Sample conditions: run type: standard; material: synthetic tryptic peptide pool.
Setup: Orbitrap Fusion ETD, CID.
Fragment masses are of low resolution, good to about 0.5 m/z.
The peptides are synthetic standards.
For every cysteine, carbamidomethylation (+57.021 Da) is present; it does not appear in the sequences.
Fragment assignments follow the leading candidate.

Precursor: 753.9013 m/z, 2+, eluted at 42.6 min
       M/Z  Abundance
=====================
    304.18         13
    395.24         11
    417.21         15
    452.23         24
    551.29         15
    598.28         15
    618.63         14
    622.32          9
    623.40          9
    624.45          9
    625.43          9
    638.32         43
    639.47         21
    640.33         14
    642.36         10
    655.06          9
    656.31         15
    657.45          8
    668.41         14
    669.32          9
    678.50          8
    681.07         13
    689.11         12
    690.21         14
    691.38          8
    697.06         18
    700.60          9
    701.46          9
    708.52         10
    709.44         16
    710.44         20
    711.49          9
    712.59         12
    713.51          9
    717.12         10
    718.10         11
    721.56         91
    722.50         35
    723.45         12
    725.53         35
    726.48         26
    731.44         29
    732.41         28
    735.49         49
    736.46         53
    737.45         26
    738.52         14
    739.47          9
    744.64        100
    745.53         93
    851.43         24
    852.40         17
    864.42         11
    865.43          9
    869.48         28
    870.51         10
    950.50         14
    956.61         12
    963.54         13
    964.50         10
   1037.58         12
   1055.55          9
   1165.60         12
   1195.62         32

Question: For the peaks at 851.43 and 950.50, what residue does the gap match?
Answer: gap=99.07; residue=valine (V); residue mass=99.07

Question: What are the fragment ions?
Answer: y3 452.23, y4 551.29, y5 638.32, y5 iso1 639.47, b6 656.31, b6 iso1 657.45, prec-H2O++ 744.64, y7 851.43, y7 iso1 852.40, b8 869.48, b8 iso1 870.51, y8 950.50, b9 956.61, b10-H2O 1037.58, b10 1055.55, y10 1165.60

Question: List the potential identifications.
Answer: {"DLLSQVNVSVYNR": "very high"}

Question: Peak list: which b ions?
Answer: b6, b8, b9 and b10.

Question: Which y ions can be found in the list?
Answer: y3, y4, y5, y7, y8 and y10.

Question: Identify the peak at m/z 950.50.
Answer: The ion y8 accounts for m/z 950.50: the last 8 residues (VNVSVYNR), charge 1+.